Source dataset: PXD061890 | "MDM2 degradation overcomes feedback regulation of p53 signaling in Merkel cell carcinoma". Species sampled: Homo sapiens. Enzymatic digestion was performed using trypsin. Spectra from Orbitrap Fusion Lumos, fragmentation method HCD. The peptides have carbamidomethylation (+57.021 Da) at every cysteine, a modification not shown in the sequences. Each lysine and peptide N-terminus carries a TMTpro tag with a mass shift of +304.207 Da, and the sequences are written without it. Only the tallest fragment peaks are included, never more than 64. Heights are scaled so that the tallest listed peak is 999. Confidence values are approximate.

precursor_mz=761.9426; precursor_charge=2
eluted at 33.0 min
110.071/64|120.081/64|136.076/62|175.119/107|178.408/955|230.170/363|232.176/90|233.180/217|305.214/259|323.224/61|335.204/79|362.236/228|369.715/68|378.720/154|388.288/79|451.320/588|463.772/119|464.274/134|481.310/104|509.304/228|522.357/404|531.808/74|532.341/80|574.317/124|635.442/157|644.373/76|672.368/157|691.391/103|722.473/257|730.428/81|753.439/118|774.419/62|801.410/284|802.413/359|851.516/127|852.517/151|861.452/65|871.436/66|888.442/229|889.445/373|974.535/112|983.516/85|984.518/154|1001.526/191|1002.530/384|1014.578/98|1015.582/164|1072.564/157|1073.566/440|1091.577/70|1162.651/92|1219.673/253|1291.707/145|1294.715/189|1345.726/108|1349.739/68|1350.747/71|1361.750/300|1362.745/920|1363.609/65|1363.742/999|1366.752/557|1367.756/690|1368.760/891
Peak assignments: 451.320 -> y1 +K; 522.357 -> y2 +A; 635.442 -> y3 +L; 722.473 -> y4 +S; 851.516 -> y5 +E; 1014.578 -> y6 +Y; 362.236 -> b1 +G; 509.304 -> b2 +F; 672.368 -> b3 +Y; 801.410 -> b4 +E; 888.442 -> b5 +S; 1001.526 -> b6 +L; 1072.564 -> b7 +A; 983.516 -> b6-18; 481.310 -> a2; 644.373 -> a3; 120.081 -> imm. F; 136.076 -> imm. Y; 305.214 -> tag ion
Candidates, best first:
1. GFYESLAK	secure
Chemical formula: C59[13C]14H113N11[15N]4O19
Calculated monoisotopic mass: 1521.8688 Da
Taxon: Homo sapiens
Measured neutral mass: 1521.871 Da
Order taken from the database: none